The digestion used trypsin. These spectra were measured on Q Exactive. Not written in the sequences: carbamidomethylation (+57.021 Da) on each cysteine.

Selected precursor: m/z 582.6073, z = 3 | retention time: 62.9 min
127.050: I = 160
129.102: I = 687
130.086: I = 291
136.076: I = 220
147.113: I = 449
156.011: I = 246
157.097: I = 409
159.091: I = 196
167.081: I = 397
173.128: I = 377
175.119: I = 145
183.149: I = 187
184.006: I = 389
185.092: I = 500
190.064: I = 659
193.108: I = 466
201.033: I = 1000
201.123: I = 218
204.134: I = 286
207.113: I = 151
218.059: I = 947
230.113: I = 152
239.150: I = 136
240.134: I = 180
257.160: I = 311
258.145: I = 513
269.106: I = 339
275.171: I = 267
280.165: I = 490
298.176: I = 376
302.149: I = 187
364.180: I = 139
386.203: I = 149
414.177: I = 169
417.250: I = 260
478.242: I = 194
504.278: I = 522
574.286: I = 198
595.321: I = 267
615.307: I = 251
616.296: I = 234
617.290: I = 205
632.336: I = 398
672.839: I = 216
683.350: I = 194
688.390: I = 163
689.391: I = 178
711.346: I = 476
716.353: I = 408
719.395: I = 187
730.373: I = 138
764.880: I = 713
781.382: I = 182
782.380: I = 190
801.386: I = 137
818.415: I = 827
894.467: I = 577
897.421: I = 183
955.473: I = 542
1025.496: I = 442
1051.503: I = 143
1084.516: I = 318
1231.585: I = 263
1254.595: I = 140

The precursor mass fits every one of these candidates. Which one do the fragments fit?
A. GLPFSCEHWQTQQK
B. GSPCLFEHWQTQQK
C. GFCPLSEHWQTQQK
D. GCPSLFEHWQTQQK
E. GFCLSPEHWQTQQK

The answer is GCPSLFEHWQTQQK, option D. Matched fragment ions of the b and y series: 8 for A, 12 for B, 8 for C, 14 for D and 8 for E.

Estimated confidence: 0.99
Labelled peaks: y1 (147.11), y2 (275.17), y4 (504.28), y5 (632.34), y6 (818.42), y7 (955.47), y7^2+ (478.24), y8 (1084.52), y9 (1231.59), y9^2+ (616.30), y10^2+ (672.84), y11^2+ (716.35), y12^2+ (764.88), b2 (218.06), y1-H2O (129.10), y1-NH3 (130.09), y2-H2O (257.16), y2-NH3 (258.15), y3-NH3 (386.20), y5-NH3 (615.31), y6-NH3 (801.39), a2 (190.06), PS-CO internal (157.10), PS-H2O internal (167.08), SL-CO internal (173.13), PS internal (185.09), SL internal (201.12), QT internal (230.11), PSL-H2O internal (280.17), PSL internal (298.18), FEH internal (414.18), PSLFE internal (574.29), PSLFEH internal (711.35), W immonium (159.09)